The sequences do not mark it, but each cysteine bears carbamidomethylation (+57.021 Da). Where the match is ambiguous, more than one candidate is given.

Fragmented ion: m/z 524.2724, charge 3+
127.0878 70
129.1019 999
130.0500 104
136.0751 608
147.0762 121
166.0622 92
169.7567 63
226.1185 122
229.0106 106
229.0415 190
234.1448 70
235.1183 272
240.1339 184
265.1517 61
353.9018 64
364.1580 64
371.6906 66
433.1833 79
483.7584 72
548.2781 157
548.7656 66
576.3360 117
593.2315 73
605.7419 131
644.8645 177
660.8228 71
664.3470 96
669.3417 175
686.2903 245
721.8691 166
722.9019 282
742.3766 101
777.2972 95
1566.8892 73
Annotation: 669.3417: b12^2+ | 721.8691: y13^2+ | 548.2781: b10^2+ | 226.1185: b2-H2O | 742.3766: y6 | 664.3470: y12^2+ | 483.7584: b9^2+ | 660.8228: b12-NH3^2+ | 234.1448: y2 | 371.6906: y6^2+
Candidate peptides: {"KDDVGKSVHELEKS": "highly likely, 90%"}
Modifications: none
Molecular formula: C66H111N19O25
Calculated mass: 1569.7999 Da
Source protein: Myosin-9 (MYH9, P35579)
Residues: 1513-1526
Order taken from the database: D3-V8, L11-E12, K13-S14

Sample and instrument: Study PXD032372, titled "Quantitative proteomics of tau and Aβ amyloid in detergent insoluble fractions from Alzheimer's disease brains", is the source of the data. The sample derives from Homo sapiens. Protease for the digest: Lys-N. Spectra were recorded on Orbitrap Eclipse using HCD fragmentation.